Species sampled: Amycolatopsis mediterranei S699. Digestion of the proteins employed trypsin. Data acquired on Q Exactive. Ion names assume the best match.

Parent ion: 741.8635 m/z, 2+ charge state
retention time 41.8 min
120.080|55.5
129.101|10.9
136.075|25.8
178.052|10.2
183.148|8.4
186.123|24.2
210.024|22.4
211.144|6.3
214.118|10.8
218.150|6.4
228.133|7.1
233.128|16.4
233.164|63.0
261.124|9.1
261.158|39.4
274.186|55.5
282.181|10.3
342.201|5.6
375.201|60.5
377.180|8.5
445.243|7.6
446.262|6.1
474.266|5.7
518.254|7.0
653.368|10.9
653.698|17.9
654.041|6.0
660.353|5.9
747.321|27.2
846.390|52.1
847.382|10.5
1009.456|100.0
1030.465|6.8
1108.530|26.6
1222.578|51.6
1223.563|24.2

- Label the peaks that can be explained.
  - y2 +VR, 274.19
- y4 +ED, 518.25
- y6 +ND, 747.32
- y7 +V, 846.39
- y8 +Y, 1009.46
- y9 +V, 1108.53
- b2 +FI, 261.16
- b3 +N, 375.20
- b4 +V, 474.27
- a2, 233.16
- int. NV-28, 186.12
- int. NV, 214.12
- int. IN, 228.13
- int. NVY, 377.18
- immonium F, 120.08
- immonium Y, 136.08

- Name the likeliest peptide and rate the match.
  1. FINVYVNDEDVR: secure, 99%

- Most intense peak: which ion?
  The signal at m/z 1009.456 is annotated y8: the last 8 residues (YVNDEDVR), charge 1+.

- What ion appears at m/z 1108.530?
  m/z 1108.530 corresponds to y9, i.e. the last 9 residues (VYVNDEDVR), charge 1+.

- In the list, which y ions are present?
  y2, y4, y6, y7, y8 and y9.